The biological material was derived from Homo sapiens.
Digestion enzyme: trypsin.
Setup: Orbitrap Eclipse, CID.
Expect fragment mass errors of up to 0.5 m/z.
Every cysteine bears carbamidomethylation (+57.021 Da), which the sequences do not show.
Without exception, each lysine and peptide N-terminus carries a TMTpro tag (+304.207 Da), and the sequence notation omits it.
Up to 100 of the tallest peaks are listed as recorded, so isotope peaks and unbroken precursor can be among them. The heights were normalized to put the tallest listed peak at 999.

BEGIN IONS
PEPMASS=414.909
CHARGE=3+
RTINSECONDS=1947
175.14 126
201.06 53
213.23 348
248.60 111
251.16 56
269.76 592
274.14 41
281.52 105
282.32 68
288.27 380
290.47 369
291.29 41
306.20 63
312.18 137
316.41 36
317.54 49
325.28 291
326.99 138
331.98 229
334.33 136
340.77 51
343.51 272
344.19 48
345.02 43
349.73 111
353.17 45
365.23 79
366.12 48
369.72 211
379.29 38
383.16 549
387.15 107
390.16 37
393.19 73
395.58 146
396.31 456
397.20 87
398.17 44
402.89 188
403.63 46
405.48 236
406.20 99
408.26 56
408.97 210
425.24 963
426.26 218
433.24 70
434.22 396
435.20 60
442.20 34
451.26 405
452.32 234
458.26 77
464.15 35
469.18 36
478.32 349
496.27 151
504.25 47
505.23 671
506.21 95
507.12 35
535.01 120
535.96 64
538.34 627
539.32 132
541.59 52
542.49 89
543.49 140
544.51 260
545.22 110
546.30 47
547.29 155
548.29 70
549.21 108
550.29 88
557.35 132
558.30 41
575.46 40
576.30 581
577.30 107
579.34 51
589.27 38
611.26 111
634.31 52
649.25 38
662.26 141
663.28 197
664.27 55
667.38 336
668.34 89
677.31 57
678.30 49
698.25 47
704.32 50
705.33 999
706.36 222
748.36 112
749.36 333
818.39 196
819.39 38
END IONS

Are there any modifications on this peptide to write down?
Negative.

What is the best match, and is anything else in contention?
* EAAEIHLR (confidence 0.99)

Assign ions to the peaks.
175.14 y1 | 288.27 y2 | 425.24 y3 | 213.23 y3 2+ | 538.34 y4 | 269.76 y4 2+ | 667.38 y5 | 334.33 y5 2+ | 369.72 y6 2+ | 405.48 y7 2+ | 434.22 b1 | 505.23 b2 | 576.30 b3 | 705.33 b4 | 353.17 b4 2+ | 818.39 b5 | 478.32 b6 2+ | 535.01 b7 2+ | 406.20 a1 | 426.26 y3 M+1 | 435.20 b1 M+1 | 506.21 b2 M+1 | 539.32 y4 M+1 | 577.30 b3 M+1 | 668.34 y5 M+1 | 706.36 b4 M+1 | 819.39 b5 M+1